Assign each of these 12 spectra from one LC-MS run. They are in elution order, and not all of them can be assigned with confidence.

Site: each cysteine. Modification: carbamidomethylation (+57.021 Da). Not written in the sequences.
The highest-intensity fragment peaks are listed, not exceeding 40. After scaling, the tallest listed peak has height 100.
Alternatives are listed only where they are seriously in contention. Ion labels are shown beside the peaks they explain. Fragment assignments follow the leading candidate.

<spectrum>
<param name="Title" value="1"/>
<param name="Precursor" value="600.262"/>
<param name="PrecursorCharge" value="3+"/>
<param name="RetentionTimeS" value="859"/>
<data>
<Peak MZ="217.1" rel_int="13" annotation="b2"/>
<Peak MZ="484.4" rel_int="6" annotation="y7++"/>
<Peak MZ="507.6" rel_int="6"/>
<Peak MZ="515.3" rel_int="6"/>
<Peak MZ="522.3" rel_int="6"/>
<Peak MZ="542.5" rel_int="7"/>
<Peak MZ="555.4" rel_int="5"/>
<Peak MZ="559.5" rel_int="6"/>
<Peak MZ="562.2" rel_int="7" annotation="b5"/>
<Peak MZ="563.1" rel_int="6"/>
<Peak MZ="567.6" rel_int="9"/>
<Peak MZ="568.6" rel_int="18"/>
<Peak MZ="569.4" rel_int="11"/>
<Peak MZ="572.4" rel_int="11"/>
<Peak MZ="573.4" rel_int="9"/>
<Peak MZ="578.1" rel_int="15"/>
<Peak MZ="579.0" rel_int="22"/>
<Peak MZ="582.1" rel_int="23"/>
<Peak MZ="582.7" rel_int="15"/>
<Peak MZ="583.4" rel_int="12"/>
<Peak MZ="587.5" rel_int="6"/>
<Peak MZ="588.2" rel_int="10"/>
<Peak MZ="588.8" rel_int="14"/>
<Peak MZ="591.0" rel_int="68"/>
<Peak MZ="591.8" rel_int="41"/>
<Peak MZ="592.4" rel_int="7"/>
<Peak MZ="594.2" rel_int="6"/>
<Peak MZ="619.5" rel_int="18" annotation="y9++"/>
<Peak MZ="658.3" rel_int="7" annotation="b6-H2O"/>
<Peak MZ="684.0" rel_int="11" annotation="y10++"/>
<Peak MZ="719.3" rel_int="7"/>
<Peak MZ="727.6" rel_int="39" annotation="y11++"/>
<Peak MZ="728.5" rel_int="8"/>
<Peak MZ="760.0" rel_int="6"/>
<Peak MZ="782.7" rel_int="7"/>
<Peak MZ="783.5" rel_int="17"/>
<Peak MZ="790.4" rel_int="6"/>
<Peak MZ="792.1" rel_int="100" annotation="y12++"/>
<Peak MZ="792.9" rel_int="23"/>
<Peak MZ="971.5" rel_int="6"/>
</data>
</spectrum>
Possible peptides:
  SEESENRQM(ox)M(ox)EQLR: 90%
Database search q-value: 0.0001

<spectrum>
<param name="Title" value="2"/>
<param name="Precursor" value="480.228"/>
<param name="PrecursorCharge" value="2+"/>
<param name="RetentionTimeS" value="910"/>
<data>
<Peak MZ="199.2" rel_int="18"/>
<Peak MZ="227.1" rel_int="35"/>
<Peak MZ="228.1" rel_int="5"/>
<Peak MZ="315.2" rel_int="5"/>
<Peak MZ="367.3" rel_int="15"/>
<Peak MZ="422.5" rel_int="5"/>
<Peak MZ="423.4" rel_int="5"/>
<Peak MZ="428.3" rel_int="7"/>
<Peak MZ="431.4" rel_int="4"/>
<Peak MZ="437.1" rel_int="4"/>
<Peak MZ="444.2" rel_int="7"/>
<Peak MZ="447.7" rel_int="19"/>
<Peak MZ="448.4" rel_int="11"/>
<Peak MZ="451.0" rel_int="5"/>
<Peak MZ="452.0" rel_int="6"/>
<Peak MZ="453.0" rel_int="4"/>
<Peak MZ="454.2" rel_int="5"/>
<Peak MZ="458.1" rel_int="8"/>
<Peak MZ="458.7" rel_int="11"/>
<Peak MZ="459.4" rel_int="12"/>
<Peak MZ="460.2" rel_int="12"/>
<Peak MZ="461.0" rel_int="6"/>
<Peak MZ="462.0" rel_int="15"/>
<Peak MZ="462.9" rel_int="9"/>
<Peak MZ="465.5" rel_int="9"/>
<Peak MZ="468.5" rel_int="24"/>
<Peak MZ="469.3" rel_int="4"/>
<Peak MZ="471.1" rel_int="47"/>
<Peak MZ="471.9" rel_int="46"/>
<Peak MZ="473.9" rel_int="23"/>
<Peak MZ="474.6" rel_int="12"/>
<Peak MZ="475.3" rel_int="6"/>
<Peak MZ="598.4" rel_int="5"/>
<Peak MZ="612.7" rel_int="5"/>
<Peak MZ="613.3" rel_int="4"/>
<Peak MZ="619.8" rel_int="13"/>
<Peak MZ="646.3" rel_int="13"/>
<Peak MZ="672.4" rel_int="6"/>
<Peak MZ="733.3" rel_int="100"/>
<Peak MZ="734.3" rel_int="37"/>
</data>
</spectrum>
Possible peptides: not identified

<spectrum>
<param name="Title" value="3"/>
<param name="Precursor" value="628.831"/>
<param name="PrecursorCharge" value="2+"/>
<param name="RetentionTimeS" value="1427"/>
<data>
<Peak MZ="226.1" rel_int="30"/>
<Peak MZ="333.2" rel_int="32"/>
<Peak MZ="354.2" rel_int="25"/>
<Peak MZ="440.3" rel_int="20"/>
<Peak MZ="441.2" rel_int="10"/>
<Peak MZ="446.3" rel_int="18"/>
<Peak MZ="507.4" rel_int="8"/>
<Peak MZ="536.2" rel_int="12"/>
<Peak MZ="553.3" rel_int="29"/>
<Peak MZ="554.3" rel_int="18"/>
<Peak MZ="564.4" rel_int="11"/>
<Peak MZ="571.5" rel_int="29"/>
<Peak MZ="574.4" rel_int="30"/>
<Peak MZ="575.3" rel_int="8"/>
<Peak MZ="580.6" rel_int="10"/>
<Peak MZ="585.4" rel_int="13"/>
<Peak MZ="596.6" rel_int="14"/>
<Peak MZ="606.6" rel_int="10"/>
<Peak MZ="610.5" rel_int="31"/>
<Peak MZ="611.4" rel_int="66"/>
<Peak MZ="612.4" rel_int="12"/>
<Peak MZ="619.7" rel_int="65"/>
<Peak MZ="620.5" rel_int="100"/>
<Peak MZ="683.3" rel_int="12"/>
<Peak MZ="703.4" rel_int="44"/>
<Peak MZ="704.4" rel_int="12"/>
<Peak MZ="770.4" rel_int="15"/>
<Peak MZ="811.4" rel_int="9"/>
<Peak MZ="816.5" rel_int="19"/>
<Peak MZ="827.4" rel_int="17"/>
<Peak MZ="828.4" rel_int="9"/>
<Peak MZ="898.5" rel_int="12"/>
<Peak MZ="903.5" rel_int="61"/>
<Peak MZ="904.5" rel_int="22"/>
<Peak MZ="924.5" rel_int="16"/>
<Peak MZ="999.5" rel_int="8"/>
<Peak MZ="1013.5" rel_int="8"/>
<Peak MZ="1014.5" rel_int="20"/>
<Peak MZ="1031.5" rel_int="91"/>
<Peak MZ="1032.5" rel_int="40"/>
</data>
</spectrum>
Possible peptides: none found

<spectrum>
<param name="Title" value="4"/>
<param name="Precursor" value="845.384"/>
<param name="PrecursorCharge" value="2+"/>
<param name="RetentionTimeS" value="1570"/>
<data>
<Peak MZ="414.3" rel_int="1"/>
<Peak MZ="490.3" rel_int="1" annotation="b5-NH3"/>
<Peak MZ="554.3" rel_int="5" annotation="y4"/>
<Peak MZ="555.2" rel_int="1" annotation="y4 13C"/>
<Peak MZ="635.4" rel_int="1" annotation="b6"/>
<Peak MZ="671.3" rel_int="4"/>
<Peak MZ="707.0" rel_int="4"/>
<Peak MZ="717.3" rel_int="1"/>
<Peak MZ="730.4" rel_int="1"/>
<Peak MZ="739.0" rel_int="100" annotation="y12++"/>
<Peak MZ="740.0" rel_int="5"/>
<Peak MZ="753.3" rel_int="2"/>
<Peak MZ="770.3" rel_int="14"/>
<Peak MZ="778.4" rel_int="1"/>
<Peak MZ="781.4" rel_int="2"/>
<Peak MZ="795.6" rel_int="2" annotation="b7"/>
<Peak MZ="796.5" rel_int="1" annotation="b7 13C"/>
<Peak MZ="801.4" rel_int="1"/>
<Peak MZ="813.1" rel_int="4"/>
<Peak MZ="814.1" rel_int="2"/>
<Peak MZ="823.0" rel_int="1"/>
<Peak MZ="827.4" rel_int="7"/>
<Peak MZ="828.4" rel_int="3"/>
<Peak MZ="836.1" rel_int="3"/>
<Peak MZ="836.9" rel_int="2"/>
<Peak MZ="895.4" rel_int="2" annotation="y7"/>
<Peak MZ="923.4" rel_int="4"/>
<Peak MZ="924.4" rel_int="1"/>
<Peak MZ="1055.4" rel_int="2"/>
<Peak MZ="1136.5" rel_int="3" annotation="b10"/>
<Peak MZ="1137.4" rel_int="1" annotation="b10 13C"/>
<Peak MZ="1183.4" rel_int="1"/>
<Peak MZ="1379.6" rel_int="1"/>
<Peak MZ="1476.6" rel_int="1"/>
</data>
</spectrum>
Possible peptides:
  VNPPVQCPEDPYM(ox)K: 90%
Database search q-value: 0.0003

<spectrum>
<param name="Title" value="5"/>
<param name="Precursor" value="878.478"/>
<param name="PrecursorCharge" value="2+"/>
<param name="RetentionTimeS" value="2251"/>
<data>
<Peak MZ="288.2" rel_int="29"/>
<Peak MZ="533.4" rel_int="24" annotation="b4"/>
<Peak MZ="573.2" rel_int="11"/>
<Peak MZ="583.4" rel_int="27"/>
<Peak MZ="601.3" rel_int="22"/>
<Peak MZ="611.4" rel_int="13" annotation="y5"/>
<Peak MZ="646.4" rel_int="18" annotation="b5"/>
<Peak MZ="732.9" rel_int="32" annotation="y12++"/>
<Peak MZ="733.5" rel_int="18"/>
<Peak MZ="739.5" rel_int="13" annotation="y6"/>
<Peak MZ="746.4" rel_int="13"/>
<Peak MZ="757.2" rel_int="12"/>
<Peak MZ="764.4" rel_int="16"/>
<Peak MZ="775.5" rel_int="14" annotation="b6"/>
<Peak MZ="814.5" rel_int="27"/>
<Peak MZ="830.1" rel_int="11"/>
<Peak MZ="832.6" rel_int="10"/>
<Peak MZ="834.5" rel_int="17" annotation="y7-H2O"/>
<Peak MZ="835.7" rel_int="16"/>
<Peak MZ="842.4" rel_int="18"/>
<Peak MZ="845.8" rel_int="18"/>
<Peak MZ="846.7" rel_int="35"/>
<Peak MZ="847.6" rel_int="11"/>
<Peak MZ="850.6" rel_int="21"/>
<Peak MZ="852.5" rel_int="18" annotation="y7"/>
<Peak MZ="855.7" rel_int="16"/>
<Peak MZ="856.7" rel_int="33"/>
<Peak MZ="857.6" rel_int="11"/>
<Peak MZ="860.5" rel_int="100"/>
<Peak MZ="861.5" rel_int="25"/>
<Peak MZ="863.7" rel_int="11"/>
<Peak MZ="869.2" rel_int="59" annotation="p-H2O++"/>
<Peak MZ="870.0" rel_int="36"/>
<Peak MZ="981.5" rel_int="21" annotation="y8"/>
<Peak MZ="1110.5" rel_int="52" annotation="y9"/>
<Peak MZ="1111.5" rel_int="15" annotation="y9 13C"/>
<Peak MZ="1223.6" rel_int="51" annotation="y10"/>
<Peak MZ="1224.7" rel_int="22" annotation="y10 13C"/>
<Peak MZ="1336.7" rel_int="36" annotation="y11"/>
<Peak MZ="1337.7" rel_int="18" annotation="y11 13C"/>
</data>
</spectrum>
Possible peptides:
  YQKLIEEIQYTSIK: 99%
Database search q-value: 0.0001

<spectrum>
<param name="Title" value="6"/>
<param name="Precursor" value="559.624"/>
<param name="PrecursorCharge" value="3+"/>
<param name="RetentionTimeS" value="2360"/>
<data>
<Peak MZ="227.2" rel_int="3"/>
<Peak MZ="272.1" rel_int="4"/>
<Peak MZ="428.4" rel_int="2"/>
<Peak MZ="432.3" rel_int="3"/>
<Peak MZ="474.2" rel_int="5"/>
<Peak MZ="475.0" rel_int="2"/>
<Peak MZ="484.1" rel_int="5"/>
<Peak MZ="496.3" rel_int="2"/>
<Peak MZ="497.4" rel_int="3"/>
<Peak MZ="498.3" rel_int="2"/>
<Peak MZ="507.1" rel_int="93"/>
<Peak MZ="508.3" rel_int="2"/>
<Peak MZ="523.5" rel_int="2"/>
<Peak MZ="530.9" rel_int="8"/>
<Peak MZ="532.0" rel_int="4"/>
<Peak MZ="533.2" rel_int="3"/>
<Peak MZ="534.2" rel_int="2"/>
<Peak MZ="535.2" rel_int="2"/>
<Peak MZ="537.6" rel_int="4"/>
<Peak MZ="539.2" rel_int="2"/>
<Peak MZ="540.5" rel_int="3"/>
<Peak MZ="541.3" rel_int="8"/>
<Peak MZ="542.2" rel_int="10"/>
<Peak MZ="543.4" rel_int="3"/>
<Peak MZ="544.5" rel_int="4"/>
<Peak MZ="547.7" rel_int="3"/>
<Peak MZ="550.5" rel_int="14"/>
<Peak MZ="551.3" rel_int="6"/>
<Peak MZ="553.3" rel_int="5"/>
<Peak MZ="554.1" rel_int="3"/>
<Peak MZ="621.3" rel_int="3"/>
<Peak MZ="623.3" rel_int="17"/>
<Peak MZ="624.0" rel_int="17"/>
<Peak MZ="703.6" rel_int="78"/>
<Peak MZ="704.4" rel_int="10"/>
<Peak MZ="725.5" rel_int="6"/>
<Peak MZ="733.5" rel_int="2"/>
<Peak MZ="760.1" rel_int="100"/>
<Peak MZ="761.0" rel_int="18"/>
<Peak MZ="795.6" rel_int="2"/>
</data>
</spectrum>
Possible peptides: unknown

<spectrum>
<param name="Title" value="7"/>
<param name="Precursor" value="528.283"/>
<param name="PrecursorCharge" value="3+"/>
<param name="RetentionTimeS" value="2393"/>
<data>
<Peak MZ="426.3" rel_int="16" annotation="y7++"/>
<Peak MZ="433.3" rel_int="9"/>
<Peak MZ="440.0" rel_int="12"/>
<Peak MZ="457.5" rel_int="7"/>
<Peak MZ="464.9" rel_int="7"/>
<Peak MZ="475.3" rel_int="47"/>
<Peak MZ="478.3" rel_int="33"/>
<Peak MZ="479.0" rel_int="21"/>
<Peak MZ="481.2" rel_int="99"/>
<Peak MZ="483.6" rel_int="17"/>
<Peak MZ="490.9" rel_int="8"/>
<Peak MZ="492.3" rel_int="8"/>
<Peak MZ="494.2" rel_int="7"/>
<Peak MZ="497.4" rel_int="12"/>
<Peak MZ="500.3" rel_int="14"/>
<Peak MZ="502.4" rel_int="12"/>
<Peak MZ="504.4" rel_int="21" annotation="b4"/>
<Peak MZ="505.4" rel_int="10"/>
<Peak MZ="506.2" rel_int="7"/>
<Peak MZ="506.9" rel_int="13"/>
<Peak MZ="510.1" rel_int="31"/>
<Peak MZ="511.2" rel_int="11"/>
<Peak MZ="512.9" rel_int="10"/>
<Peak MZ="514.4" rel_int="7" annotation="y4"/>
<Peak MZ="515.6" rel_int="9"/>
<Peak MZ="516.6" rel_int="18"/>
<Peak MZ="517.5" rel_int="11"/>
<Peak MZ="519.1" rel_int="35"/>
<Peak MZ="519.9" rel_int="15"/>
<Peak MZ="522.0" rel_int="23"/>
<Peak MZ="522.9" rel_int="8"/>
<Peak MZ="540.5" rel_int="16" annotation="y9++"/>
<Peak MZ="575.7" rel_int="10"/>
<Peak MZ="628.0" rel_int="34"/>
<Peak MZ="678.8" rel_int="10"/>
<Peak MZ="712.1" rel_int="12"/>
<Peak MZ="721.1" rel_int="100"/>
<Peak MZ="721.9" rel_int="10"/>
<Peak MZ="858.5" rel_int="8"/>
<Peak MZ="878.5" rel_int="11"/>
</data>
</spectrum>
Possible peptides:
  NLIYLDISHTHTR: 40%
  something else: 60%

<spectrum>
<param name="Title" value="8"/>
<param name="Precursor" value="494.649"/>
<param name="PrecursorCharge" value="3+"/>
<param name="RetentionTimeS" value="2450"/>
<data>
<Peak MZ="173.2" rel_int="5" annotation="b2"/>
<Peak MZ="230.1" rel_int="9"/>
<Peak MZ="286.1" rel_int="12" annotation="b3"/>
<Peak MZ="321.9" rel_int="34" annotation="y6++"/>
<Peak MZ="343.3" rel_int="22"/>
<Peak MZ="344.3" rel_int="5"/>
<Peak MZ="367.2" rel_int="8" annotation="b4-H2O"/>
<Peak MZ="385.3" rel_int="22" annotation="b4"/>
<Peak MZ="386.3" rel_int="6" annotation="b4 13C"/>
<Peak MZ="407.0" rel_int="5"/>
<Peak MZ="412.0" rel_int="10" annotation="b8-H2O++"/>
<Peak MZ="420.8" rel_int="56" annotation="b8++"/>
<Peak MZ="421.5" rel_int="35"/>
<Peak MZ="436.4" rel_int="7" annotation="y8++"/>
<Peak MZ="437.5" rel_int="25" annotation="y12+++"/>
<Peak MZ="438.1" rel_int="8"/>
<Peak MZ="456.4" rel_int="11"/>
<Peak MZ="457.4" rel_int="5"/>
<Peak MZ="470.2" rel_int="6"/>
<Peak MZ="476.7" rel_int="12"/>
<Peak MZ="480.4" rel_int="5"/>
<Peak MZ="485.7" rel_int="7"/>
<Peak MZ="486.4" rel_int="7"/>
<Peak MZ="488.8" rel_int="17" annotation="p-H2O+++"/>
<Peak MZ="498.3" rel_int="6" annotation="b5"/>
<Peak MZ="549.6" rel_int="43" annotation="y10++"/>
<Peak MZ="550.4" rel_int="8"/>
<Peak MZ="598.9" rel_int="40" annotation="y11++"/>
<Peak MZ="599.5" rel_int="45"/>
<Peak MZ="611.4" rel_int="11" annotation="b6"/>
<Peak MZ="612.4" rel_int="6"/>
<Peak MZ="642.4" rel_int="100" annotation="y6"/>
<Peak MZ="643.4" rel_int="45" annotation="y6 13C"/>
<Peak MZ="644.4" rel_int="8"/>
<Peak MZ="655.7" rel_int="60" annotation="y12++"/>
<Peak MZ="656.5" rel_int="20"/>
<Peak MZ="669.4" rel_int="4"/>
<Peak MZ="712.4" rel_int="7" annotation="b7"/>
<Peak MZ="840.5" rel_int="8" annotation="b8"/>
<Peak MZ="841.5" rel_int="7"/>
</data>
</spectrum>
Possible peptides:
  GDIVILTKPLVVSK: 99%
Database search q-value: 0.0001

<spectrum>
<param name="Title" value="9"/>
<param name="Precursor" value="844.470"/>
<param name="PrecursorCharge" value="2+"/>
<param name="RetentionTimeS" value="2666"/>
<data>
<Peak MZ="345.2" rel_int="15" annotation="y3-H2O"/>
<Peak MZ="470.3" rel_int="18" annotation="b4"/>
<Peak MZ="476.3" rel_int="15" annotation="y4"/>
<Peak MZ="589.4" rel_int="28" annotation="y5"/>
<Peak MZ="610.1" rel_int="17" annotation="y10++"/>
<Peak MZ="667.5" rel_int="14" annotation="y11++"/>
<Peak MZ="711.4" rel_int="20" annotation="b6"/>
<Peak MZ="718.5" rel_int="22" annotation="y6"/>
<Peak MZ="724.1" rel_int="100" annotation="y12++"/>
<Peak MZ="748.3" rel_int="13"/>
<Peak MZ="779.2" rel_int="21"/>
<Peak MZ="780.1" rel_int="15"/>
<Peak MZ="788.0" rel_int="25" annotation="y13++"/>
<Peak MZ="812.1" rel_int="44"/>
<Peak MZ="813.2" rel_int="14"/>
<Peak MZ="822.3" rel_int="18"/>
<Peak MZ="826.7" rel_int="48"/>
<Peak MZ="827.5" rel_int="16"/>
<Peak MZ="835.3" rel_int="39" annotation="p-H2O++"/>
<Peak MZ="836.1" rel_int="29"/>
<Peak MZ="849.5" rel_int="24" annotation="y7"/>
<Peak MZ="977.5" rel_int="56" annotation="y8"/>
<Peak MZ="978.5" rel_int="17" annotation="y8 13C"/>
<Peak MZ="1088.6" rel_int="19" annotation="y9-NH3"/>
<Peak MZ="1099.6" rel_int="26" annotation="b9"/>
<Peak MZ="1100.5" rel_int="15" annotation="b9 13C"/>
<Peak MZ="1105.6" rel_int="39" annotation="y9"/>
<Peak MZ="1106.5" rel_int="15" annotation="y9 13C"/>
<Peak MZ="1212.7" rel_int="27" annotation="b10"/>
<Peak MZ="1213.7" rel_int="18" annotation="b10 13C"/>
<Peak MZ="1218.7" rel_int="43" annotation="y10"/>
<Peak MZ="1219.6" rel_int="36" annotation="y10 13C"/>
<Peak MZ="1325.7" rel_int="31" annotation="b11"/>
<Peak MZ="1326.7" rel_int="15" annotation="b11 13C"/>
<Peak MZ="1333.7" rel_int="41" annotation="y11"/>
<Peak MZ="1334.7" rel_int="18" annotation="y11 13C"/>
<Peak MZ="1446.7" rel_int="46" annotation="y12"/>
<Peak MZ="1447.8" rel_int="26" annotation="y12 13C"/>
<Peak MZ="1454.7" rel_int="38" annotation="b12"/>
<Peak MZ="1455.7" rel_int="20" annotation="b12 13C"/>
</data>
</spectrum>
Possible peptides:
  LQLDLQKMELLESK: 99%
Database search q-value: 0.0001

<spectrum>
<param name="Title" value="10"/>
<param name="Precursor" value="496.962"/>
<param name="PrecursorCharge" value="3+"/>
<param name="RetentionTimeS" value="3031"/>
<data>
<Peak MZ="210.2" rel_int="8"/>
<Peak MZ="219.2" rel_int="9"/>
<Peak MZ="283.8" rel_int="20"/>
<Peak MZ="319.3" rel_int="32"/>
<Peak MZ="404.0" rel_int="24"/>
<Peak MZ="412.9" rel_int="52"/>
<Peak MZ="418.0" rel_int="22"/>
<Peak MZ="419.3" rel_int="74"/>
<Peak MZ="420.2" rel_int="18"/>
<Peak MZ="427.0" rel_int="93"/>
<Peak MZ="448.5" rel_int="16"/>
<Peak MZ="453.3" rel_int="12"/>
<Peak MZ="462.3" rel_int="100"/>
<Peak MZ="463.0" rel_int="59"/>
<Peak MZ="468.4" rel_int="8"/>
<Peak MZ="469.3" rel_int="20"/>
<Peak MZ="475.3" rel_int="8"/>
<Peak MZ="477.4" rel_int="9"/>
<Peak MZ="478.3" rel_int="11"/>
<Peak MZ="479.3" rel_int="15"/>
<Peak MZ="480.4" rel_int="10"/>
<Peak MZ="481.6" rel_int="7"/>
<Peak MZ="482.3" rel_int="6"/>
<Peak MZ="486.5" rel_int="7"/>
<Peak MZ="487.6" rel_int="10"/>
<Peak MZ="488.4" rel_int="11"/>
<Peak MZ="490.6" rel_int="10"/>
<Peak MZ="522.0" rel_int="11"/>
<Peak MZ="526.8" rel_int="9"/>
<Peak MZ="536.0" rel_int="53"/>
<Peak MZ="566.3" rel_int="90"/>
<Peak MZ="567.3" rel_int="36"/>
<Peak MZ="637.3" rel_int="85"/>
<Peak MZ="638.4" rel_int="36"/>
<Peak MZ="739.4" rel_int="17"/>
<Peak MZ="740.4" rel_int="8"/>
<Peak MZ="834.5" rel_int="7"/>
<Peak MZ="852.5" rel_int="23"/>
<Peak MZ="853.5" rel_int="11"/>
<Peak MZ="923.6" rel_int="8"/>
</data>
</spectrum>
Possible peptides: unknown

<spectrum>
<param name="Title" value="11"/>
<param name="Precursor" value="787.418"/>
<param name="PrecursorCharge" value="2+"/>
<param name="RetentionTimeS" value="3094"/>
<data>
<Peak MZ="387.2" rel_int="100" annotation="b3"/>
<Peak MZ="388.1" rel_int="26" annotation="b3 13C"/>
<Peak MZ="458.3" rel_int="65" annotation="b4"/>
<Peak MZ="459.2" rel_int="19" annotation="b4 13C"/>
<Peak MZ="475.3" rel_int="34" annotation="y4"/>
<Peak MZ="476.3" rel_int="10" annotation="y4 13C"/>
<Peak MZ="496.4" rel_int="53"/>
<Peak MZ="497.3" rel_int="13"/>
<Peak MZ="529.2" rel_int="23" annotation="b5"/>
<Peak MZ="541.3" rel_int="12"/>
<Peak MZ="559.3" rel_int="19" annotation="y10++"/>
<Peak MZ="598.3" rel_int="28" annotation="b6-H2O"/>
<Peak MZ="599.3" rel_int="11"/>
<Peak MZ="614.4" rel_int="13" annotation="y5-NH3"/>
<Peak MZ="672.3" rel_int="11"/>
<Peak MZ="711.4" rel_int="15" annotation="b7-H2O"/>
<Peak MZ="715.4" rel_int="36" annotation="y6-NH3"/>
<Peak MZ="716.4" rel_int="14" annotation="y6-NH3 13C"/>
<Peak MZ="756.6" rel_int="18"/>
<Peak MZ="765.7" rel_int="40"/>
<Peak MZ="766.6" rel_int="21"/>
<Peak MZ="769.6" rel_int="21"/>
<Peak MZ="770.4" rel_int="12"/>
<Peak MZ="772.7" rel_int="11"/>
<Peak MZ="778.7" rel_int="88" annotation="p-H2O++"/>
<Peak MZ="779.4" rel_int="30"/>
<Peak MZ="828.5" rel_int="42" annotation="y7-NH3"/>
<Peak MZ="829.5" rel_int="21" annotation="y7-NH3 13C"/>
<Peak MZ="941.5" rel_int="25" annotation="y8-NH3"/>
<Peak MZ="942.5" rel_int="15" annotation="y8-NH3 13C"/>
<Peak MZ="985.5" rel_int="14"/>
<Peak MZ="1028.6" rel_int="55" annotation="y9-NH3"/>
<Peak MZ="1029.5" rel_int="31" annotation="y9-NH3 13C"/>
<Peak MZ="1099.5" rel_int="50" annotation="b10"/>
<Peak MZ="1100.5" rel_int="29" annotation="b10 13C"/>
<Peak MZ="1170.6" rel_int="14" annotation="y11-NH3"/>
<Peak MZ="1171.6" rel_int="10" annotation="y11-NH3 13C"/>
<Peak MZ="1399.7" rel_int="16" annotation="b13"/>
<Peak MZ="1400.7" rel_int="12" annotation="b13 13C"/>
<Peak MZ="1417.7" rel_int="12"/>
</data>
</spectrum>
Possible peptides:
  (pyro)-QFQAASLLTRGWGR: 90%
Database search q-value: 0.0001

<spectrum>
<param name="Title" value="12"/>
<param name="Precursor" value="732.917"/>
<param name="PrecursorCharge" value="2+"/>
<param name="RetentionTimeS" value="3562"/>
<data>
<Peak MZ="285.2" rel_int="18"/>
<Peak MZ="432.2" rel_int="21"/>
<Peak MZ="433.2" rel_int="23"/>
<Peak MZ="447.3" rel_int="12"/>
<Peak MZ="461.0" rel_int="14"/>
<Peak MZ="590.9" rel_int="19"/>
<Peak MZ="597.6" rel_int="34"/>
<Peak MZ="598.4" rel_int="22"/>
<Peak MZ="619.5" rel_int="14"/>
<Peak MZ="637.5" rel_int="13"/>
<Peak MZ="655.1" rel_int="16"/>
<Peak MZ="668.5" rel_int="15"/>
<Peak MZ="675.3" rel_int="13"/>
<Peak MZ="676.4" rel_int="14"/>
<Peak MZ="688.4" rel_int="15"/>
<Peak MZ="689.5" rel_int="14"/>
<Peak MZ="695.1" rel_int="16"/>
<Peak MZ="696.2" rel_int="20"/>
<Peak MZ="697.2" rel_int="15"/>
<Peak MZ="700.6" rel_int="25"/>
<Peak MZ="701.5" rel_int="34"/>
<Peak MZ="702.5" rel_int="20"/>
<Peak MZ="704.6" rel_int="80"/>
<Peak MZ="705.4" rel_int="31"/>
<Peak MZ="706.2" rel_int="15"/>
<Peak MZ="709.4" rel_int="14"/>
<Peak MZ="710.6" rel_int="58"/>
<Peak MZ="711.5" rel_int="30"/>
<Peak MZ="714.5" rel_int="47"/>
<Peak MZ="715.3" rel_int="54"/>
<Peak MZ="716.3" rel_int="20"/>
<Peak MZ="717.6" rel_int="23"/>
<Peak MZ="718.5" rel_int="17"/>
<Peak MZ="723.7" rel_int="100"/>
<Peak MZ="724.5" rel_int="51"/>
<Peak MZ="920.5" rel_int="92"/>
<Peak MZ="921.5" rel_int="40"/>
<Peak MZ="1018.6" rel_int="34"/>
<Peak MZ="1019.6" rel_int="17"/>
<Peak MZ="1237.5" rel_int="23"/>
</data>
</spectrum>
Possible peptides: unidentified

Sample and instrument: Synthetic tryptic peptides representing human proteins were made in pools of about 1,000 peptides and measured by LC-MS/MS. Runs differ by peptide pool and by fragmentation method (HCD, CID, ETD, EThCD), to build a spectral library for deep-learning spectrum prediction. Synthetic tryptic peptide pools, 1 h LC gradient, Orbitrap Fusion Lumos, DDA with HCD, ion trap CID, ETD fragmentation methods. Experimental condition: run type: standard; material: synthetic tryptic peptide pool. Fragmentation type: CID. Fragments were measured at unit resolution, so match them within 0.5 m/z. The sample consists of synthetic peptides.